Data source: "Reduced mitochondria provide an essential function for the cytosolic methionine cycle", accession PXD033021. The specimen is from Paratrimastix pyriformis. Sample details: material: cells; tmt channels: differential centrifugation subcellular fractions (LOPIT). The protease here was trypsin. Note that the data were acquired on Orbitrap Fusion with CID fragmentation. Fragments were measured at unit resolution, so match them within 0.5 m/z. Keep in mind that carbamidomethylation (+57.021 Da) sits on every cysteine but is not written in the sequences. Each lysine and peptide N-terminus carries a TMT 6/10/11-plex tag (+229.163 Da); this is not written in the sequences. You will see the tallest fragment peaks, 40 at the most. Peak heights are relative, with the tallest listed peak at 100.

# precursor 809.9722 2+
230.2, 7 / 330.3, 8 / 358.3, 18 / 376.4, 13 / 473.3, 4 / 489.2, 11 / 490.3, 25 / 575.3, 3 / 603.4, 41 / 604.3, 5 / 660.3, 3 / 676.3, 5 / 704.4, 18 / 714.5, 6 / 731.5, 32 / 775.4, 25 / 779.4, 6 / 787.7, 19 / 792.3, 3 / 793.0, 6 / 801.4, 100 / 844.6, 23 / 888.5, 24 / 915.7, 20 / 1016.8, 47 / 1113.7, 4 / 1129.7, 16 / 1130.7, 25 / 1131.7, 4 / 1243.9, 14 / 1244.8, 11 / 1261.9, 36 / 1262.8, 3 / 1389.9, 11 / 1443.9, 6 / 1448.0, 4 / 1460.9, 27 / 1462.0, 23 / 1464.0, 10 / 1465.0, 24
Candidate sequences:
* QMNTALQLNK	99%
Molecular formula: C64[13C]8H125N17[15N]2O20S | Monoisotopic mass: 1617.9278 Da | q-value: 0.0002 | Taxon: Paratrimastix pyriformis | Measured neutral mass: 1617.930 Da
Peak annotations: 376.4 [y1+], 490.3 [y2+], 731.5 [y4+], 844.6 [y5+], 915.7 [y6+], 1016.8 [y7+], 1130.7 [y8+], 1261.9 [y9+], 358.3 [b1+], 489.2 [b2+], 603.4 [b3+], 704.4 [b4+], 775.4 [b5+], 888.5 [b6+], 1129.7 [b8+], 473.3 [y2-NH3+], 714.5 [y4-NH3+], 1113.7 [y8-NH3+], 330.3 [a1+], 575.3 [a3+], 676.3 [a4+], 1243.9 [b9+ or y9-H2O+], 801.4 [parent-H2O++], 604.3 [b3+ isotope], 1131.7 [y8+ isotope], 1262.8 [y9+ isotope]